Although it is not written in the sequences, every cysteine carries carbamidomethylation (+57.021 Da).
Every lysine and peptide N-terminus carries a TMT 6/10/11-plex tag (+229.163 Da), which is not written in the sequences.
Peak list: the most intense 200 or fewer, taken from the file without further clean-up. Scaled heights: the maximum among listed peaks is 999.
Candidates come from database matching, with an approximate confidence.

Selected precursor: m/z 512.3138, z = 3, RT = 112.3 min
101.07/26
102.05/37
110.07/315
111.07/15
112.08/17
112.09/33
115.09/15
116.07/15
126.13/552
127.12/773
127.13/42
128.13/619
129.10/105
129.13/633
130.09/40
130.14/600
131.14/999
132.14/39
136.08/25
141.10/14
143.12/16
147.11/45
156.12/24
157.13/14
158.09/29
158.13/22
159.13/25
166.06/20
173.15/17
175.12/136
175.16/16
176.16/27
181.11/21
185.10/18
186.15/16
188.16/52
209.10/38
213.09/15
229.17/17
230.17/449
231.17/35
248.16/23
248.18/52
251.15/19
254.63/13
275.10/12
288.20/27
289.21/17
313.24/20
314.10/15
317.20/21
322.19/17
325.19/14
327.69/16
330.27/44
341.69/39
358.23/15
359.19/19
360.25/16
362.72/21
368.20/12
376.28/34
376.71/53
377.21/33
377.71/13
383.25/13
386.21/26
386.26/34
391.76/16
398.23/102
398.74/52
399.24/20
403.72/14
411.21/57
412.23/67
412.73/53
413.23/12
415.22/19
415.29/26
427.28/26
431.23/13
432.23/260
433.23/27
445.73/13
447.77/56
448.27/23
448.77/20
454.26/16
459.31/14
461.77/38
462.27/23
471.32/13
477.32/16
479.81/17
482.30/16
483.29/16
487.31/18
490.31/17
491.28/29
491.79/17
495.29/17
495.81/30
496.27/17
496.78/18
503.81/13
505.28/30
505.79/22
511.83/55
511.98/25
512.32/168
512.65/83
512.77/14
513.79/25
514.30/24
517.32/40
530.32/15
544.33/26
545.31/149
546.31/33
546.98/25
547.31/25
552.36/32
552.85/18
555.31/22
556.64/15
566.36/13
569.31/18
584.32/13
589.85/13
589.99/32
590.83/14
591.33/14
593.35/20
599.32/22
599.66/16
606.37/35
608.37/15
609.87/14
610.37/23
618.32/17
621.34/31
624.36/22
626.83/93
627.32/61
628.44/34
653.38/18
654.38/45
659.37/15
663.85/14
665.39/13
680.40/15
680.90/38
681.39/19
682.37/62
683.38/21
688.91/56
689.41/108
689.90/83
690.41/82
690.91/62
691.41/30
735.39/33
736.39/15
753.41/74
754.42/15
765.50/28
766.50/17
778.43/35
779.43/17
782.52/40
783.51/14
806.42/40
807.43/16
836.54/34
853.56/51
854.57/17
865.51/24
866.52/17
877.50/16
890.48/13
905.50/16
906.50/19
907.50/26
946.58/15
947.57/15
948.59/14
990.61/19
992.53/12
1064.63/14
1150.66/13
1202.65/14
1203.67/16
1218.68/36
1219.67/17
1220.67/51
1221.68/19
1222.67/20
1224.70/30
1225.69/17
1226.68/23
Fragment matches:
376.28  y1 +K
782.52  y4 +LHR
391.76  y4++
853.56  y5 +A
427.28  y5++
990.61  y6 +H
495.81  y6++
552.36  y7++ +L
609.87  y8++ +D
317.20  b1 +S
432.23  b2 +D
545.31  b3 +L
682.37  b4 +H
341.69  b4++
753.41  b5 +A
765.50  y4-NH3
383.25  y4-NH3++
836.54  y5-NH3
487.31  y6-NH3++
735.39  b5-H2O
368.20  b5-H2O++
517.32  a3
654.38  a4
322.19  int. LHA
110.07  imm H
112.09  imm R-NH3
230.17  whole tag
126.13  reporter ion
127.12  reporter ion
127.13  reporter ion
128.13  reporter ion
129.13  reporter ion
130.14  reporter ion
131.14  reporter ion
111.07  imm H M+1
132.14  reporter ion M+1
231.17  whole tag M+1
433.23  b2 M+1
546.31  b3 M+1
683.38  b4 M+1
736.39  b5-H2O M+1
754.42  b5 M+1
766.50  y4-NH3 M+1
854.57  y5 M+1
First choice: SDLHALHRK, probability 0.45; else SDHLALHRK, probability 0.30; else another sequence or form, probability 0.25
These differ by one swap of neighbours.

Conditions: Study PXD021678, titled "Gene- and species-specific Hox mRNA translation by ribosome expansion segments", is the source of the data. Sample origin: Mus musculus. Sample conditions: strain: C3H/10T1/2; material: cell lysate; extract: 4xS1m aptamer RNA pulldown, RNase A eluate. enzyme=trypsin. Fragmentation by HCD; spectra measured on LTQ Orbitrap Elite.